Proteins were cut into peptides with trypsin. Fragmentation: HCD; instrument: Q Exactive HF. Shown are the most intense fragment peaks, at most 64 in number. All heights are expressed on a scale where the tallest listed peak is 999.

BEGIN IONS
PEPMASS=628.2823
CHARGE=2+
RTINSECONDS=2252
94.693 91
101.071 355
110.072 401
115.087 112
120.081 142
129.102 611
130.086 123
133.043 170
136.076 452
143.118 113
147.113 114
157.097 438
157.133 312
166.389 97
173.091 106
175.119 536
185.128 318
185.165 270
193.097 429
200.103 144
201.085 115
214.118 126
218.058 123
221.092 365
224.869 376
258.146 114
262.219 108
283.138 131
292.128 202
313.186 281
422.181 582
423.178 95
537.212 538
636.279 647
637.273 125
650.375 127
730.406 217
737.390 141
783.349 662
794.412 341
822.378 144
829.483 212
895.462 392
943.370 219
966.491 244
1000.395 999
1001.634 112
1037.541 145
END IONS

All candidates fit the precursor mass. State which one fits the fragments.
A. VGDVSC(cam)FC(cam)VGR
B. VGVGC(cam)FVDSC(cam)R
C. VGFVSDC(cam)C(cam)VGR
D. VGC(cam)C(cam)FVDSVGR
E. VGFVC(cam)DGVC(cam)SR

Result: B, VGVGC(cam)FVDSC(cam)R.

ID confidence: 99%
Assignments:
  175.119 y1
  422.181 y3
  537.212 y4
  636.279 y5
  783.349 y6
  943.370 y7
  1000.395 y8
  157.097 b2
  313.186 b4
  129.102 a2
  214.118 internal GVG
  218.058 internal GC(cam)
  120.081 imm(F)
  133.043 imm(C(cam))